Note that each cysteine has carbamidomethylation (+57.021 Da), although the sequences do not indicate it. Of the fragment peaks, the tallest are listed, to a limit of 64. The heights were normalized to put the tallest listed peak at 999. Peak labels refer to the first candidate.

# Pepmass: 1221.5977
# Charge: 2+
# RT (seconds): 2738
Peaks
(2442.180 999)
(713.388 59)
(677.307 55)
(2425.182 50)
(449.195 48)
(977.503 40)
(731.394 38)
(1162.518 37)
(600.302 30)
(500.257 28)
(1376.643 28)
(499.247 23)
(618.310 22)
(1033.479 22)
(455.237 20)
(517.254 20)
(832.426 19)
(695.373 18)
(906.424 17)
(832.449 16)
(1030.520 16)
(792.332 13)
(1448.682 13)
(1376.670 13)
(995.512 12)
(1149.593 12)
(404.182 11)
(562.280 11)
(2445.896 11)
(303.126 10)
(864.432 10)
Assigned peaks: y3 = 449.195, y4 = 562.280, y5 = 677.307, y6 = 792.332, y8 = 1033.479, y9 = 1162.518, y11 = 1376.643, b4 = 303.126, b5 = 404.182, b6 = 517.254, b7 = 618.310, b8 = 731.394, b9 = 832.449, b10 = 995.512, b6-H2O = 499.247, b7-H2O = 600.302, b8-H2O = 713.388, b10-H2O = 977.503, b12-H2O = 1149.593, prec = 2442.180
Best candidate: GSTGTLTITYATLEQLDDLCNR (0.99)
Molecular formula: C102H168N28O39S
Theoretical neutral mass: 2441.1744 Da
Error: +2.6 ppm
Share of listed intensity explained: 88%
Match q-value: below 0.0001
Protein match: Chromosome-partitioning protein ParB (parB, B8GW30)
Residues: 278-299
Measured neutral mass: 2441.181 Da
Order not fixed by the main ion series: G1-G4, T12-L13, Q15-L16, C20-R22

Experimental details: The specimen is from Caulobacter vibrioides NA1000. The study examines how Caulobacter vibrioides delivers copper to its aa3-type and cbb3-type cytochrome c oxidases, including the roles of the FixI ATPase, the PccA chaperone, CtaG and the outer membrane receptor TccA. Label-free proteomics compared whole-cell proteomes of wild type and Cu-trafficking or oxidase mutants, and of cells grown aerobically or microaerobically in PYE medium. Experimental condition: strain: NA1000; material: whole cells. For digestion, trypsin was used. Instrument of acquisition: timsTOF Pro.